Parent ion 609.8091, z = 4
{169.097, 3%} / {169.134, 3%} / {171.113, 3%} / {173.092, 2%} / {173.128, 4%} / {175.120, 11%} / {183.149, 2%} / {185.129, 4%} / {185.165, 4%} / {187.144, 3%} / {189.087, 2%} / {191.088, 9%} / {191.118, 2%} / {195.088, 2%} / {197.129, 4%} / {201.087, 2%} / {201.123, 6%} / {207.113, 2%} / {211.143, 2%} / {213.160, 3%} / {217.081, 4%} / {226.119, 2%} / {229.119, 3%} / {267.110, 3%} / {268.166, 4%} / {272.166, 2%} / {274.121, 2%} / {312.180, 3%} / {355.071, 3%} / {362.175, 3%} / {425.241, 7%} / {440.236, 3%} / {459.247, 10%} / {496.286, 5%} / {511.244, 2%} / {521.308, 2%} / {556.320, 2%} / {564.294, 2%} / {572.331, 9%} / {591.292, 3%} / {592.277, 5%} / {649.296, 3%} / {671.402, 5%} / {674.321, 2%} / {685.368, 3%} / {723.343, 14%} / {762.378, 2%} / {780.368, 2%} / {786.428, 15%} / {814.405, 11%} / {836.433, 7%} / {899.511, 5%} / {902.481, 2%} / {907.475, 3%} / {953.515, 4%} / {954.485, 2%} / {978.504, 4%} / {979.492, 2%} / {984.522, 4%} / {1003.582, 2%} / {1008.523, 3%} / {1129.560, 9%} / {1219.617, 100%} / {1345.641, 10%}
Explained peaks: a2+ 173.128, y1+ 175.120, b2+ 201.123, y2+ 312.180, b7++ 362.175, y3+ 459.247, y4+ 572.331, b6-NH3+ 591.292, y5+ 671.402, b7+ 723.343, y6+ 786.428, b8+ 836.433, y7+ 899.511, b9+ 907.475, b10+ 978.504, y9+ 1129.560, y11+ 1345.641
Leading candidate: SLGHNVDLAALSEDDLDVLFHR, probability 99%
Mods: none; Error: -0.3 ppm; Explained intensity: 33%; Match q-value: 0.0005; Protein: Linear gramicidin synthase subunit B (lgrB1, A0ABY3YSQ8); Organism: Streptomyces rimosus; Cleavage: one end was not made by the enzyme

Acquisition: The sample was sourced from Streptomyces rimosus subsp. rimosus. Recorded for this sample: material: cells. Digested with trypsin. The mass spectrometer was Q Exactive HF. Where isotope peaks gave a fragment's charge, it was converted to its singly charged m/z.